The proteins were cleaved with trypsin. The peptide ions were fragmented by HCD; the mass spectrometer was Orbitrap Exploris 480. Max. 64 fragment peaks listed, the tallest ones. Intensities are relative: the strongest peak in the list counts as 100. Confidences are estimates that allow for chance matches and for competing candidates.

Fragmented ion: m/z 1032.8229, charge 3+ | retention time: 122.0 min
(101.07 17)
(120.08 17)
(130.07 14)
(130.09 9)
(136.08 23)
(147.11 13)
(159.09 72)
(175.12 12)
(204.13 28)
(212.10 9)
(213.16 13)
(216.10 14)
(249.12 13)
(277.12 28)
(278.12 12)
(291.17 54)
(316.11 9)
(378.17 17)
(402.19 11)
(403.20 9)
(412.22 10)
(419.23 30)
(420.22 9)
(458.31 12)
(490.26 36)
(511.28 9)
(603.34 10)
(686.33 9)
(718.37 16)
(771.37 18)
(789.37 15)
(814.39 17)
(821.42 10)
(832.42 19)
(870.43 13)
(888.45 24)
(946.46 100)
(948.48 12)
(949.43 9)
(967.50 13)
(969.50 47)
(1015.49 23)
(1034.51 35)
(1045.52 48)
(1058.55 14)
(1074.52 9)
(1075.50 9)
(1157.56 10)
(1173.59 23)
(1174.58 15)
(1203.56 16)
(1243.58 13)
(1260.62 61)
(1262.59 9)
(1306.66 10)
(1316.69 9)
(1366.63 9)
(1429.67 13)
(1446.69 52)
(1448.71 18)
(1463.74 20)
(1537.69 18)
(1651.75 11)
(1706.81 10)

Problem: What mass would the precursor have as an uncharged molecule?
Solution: 3095.447 Da, which is the difference m/z − 1.00728 multiplied by 3.

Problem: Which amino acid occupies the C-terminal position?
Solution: K = lysine.

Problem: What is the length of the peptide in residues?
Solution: Residues: 28.

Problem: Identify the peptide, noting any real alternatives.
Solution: FETPNSLVDAEYNGIWSQVNNDLAQSGK, 0.99

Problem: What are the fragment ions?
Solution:
imm Q	101.07
imm F	120.08
y1-NH3	130.09
imm Y	136.08
y1	147.11
imm W	159.09
y2	204.13
internal PN	212.10
internal LV	213.16
internal SQ	216.10
a2	249.12
b2	277.12
internal YN	278.12
y3	291.17
internal DAE	316.11
b3	378.17
internal PNSL	412.22
y4	419.23
y5	490.26
internal PNSLV	511.28
y6	603.34
y7	718.37
b7-H2O	771.37
b7	789.37
y8	832.42
b8-H2O	870.43
b8	888.45
y9	946.46
y10	1045.52
b10	1074.52
y11	1173.59
b11	1203.56
y12-NH3	1243.58
y12	1260.62
b12	1366.63
y13-NH3	1429.67
y13	1446.69
b14	1537.69

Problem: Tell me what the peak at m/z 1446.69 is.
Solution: You are looking at y13 at m/z 1446.69, which corresponds to the last 13 residues (WSQVNNDLAQSGK), charge 1+.

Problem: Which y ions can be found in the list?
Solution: y1, y2, y3, y4, y5, y6, y7, y8, y9, y10, y11, y12 and y13.

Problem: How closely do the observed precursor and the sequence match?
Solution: Theoretical m/z 1032.8230; mass error -0.1 ppm.